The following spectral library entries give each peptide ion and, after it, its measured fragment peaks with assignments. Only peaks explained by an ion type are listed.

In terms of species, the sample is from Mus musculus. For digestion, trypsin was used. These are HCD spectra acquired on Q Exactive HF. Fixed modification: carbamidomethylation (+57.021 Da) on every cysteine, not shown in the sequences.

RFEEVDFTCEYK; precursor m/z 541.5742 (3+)
120.081 100 immonium F
129.102 44 y(1)-H2O
130.086 17 y(1)-NH3
133.043 8 immonium C(cam)
136.075 38 immonium Y
147.112 28 y(1)
201.122 23 int(EV-CO)
215.102 4 int(VD)
229.118 11 int(EV)
249.123 7 int(FT)
262.085 10 int(TC)
290.081 14 int(CE)
304.174 9 b(2)
310.175 25 y(2)
391.129 10 int(TCE)
405.223 8 a(3)
421.207 9 y(3)-H2O
433.218 28 b(3)
439.219 7 y(3)
453.143 4 int(CEY)
534.266 30 a(4)
562.261 76 b(4)
599.247 22 y(4)
661.326 12 b(5)
700.294 26 y(5)
776.354 44 b(6)
847.363 12 y(6)
962.383 9 y(7)
Est. probability: 0.99

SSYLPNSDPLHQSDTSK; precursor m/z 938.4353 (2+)
129.102 8 y(1)-H2O
130.086 4 y(1)-NH3
136.075 100 immonium Y
147.112 8 y(1)
175.071 3 b(2)
212.102 11 int(PN)
234.144 6 y(2)
251.102 3 int(SY)
299.134 4 int(PNS)
310.139 1 a(3)
320.123 74 b(3)-H2O
335.192 8 y(3)
338.133 36 b(3)
414.160 23 int(PNSD)
451.219 5 b(4)
476.260 3 int(PLHQ)
537.249 8 y(5)
624.298 3 int(PNSDPL)
648.287 4 y(6)-NH3
664.808 3 y(12) 2+
665.306 10 y(6)
678.314 6 int(PLHQSD)
704.328 3 y(13)-H2O 2+
704.824 4 b(13)-H2O 2+
713.331 22 y(13) 2+
761.358 9 y(14)-NH3 2+
769.874 3 y(14) 2+
802.367 17 y(7)
994.484 6 y(9)-H2O
1012.501 49 y(9)
1127.534 5 y(10)
1214.564 7 y(11)
1328.605 5 y(12)
1407.656 5 y(13)-H2O
1408.631 6 b(13)-H2O
1409.616 3 b(13)-NH3
1425.655 55 y(13)
Est. probability: 0.99

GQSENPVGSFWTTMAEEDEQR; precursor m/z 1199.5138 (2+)
169.060 11 b(2)-NH3
169.133 24 int(PV-CO)
175.118 20 y(1)
186.087 23 b(2)
197.128 9 int(PV)
212.103 8 int(NP)
217.081 16 int(SE)
244.091 6 int(EN)
254.149 11 int(PVG)
255.108 8 b(3)-H2O
273.118 13 b(3)
303.176 27 y(2)
311.170 11 int(NPV)
313.113 6 int(SEN-H2O)
331.124 29 int(SEN)
341.182 6 int(PVGS)
384.152 10 b(4)-H2O
432.219 38 y(3)
488.250 5 int(PVGSF)
498.190 10 b(5)-H2O
499.177 20 b(5)-NH3
516.201 9 b(5)
547.246 21 y(4)
596.229 8 b(6)-NH3
613.255 5 b(6)
674.330 7 int(PVGSFW)
676.288 25 y(5)
695.300 13 b(7)-NH3
712.321 12 b(7)
769.344 5 b(8)
805.331 26 y(6)
876.367 42 y(7)
941.913 13 y(16) 2+
1007.408 32 y(8)
1108.455 43 y(9)
1209.500 70 y(10)
1377.579 6 y(11)-H2O
1395.582 74 y(11)
1542.652 42 y(12)
1629.685 33 y(13)
1668.687 9 y(14)-H2O
1686.703 100 y(14)
1785.774 16 y(15)
1864.797 7 y(16)-H2O
1882.835 65 y(16)
Est. probability: 0.99

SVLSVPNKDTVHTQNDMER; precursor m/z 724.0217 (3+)
159.112 100 a(2)
175.119 28 y(1)
187.107 64 b(2)
201.123 21 int(LS)
212.103 15 int(PN)
282.180 10 b(3)-H2O
300.191 18 b(3)
340.197 13 int(PNK)
369.213 35 b(4)-H2O
387.224 12 b(4)
435.200 21 y(3)
455.223 9 int(PNKD)
515.720 7 y(8) 2+
655.342 14 int(PNKDTV)
664.272 8 y(5)
737.335 13 y(12) 2+
794.358 13 y(13) 2+
833.879 19 y(14)-H2O 2+
842.887 90 y(14) 2+
892.421 9 y(15) 2+
893.378 35 y(7)
935.932 8 y(16) 2+
992.485 9 y(17) 2+
1030.433 36 y(8)
1129.500 9 y(9)
1230.551 15 y(10)
1345.574 15 y(11)
Est. probability: 0.99

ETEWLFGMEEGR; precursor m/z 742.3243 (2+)
120.081 45 immonium F
158.092 5 y(1)-NH3
159.091 59 immonium W
175.119 10 y(1)
203.101 9 a(2)
205.098 3 int(FG)
213.086 30 b(2)-H2O
215.113 4 y(2)-NH3
231.097 14 b(2)
232.140 22 y(2)
241.081 2 int(EE-H2O)
259.091 5 int(EE)
272.174 10 int(WL-CO)
288.134 6 int(EW-CO)
298.118 7 int(EW-H2O)
300.169 5 int(WL)
316.127 12 int(EW)
342.128 23 b(3)-H2O
360.138 19 b(3)
361.182 13 y(3)
411.201 3 int(EWL-H2O)
417.176 6 int(TEW)
429.211 3 int(EWL)
490.224 8 y(4)
518.224 5 a(4)
528.206 15 b(4)-H2O
546.218 5 b(4)
621.262 8 y(5)
641.292 3 b(5)-H2O
659.295 2 b(5)
678.285 63 y(6)
808.325 3 y(7)-NH3
825.352 100 y(7)
938.435 53 y(8)
1124.517 28 y(9)
1253.556 8 y(10)
Est. probability: 0.99

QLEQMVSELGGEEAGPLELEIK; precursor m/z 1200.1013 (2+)
129.102 13 y(1)-H2O
147.112 17 y(1)
214.154 26 a(2)
215.138 8 int(LE-CO)
224.139 11 b(2)-H2O
225.122 23 b(2)-NH3
240.097 18 int(EQ-H2O)
242.149 28 b(2)
243.132 18 int(LE)
258.108 36 int(EQ)
260.106 10 int(QM)
260.195 26 y(2)
340.186 13 int(PLE)
353.182 13 b(3)-H2O
354.165 23 b(3)-NH3
359.175 14 int(QMV)
371.138 18 int(EQM-H2O)
371.191 48 b(3)
371.231 8 y(3)-H2O
389.148 11 int(EQM)
389.236 15 y(3)
397.207 8 int(GPLE)
481.241 20 b(4)-H2O
482.224 97 b(4)-NH3
499.253 24 b(4)
502.232 8 int(LEQM)
502.323 34 y(4)
582.312 11 int(PLELE)
612.282 15 b(5)-H2O
613.262 58 b(5)-NH3
630.289 27 b(5)
711.346 20 b(6)-H2O
712.334 24 b(6)-NH3
729.359 17 b(6)
841.503 30 y(7)
898.521 57 y(8)
927.424 11 b(8)-H2O
969.565 32 y(9)
1040.496 10 b(9)-H2O
1098.604 23 y(10)
1227.639 11 y(11)
1284.661 33 y(12)
1341.686 100 y(13)
1454.777 44 y(14)
1583.812 14 y(15)
1670.842 73 y(16)
1769.920 28 y(17)
1900.951 11 y(18)
Est. probability: 0.99